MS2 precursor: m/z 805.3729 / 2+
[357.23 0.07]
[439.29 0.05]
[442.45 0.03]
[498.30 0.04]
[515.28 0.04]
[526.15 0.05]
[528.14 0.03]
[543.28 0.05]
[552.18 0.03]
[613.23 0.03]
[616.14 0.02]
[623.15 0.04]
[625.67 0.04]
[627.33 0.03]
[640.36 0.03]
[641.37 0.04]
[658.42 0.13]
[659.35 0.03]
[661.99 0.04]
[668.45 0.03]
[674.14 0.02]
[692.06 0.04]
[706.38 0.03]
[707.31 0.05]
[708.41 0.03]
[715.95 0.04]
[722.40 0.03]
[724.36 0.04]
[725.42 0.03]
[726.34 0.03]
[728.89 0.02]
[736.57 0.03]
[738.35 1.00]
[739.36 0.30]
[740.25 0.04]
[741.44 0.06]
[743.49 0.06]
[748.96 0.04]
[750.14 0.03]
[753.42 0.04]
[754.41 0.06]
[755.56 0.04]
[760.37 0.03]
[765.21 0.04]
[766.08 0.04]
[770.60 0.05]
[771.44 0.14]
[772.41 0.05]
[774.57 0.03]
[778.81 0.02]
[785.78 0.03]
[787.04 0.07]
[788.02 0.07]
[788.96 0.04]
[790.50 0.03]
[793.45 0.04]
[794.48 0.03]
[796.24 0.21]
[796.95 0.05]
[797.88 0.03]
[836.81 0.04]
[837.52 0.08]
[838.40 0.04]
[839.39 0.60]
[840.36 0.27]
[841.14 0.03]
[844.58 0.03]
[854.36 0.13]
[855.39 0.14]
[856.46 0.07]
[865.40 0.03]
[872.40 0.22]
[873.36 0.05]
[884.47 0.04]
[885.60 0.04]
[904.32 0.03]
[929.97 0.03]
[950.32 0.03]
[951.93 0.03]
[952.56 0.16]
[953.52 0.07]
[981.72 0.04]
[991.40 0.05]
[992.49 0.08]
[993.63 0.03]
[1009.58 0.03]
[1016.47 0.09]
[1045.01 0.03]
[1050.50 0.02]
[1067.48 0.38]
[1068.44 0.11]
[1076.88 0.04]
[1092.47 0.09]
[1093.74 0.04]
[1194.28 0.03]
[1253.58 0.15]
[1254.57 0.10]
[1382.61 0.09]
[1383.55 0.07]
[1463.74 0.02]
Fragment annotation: y(3) +YEK (439.29) | y(6) +PSD (738.35) | y(7) +T (839.39) | y(8) +L (952.56) | y(9) +D (1067.48) | y(10) +W (1253.58) | y(11) +E (1382.61) | b(3) +LNE (357.23) | b(4) +W (543.28) | b(5) +D (658.42) | b(6) +L (771.44) | b(7) +T (872.40) | b(12) (1463.74) | y(9)-17 (1050.50) | b(4)-17 (526.15) | b(5)-18 (640.36) | b(6)-18 (753.42) | b(6)-17 (754.41) | b(7)-18 (854.36) | b(7)-17 (855.39) | a(4) (515.28) | p-18(2+) (796.24) | b(5)+i (659.35) | y(6)+i (739.36) | b(6)-17+i (755.56) | b(6)+i (772.41) | y(7)+i (840.36) | b(7)-17+i (856.46) | b(7)+i (873.36) | y(8)+i (953.52) | y(9)+i (1068.44) | y(10)+i (1254.57) | y(11)+i (1383.55)
Rank 1: LNEWDLTPSDYEK
Probability correct: 0.99
Close rivals: none found
Modifications: none; Precursor mass error: +0.3 ppm; Share of listed intensity explained: 66%; Precursor neutral mass: 1608.731 Da; Order not shown by the fragments: L1-N2, P8-D10, Y11-E12

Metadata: Species listed for the study: Bathymodiolus thermophilus and Bathymodiolus azoricus. Recorded for this sample: material: gill tissue. The proteins were cleaved with trypsin. Fragment masses are of low resolution, good to about 0.5 m/z.